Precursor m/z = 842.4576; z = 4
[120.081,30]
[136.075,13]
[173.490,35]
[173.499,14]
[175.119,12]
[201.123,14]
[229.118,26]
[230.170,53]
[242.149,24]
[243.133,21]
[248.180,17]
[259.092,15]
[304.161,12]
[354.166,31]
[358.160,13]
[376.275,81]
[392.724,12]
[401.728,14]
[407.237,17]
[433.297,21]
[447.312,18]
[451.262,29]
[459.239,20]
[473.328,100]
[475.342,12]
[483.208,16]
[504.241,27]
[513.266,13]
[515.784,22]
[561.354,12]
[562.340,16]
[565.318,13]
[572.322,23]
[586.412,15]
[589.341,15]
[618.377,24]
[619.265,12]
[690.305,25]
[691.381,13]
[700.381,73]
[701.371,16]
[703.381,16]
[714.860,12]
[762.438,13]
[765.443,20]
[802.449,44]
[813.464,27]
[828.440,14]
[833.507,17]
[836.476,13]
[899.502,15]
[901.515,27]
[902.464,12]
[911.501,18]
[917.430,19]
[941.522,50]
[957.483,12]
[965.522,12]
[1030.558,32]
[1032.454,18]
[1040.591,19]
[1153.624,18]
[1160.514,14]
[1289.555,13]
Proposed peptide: [+229.1629]-AAETTVVEVEEIVDIGSFAPEDIHIPK[+229.1629] (prob. 90%)
Mods: a TMT 6/10/11-plex tag on the N-terminus and a TMT 6/10/11-plex tag on K27 | Theoretical neutral mass: 3365.8012 Da | Bond coverage: 8 of 26 | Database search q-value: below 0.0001 | Residues the ladder does not order: A1-T5, V9-A19, P20-H24
Explained peaks: 376.275 (y_1), 473.328 (y_2), 586.412 (y_3), 589.341 (y_8^2), 703.381 (b_5), 802.449 (b_6), 901.515 (b_7), 1030.558 (b_8), 358.160 (internal EVE), 120.081 (imm. F), 230.170 (tag ion)
Another precursor seems to contribute: [+229.1629]-NDLQLQVQAEQDNLADAEER [z=3] - 175.119 (y_1), 304.161 (y_2), 459.239 (b_2), 504.241 (y_4), 572.322 (b_3), 619.265 (y_5), 690.305 (y_6), 700.381 (b_4), 813.464 (b_5), 917.430 (y_8), 941.522 (b_6), 1032.454 (y_9), 1040.591 (b_7), 1160.514 (y_10), 1289.555 (y_11)

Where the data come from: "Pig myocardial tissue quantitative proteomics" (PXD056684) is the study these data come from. Organism of origin: Sus scrofa domesticus. Sample details: strain: Large White; material: myocardial tissue. Cleaved with trypsin. The measurements used Orbitrap Fusion as the mass spectrometer and HCD for fragmentation.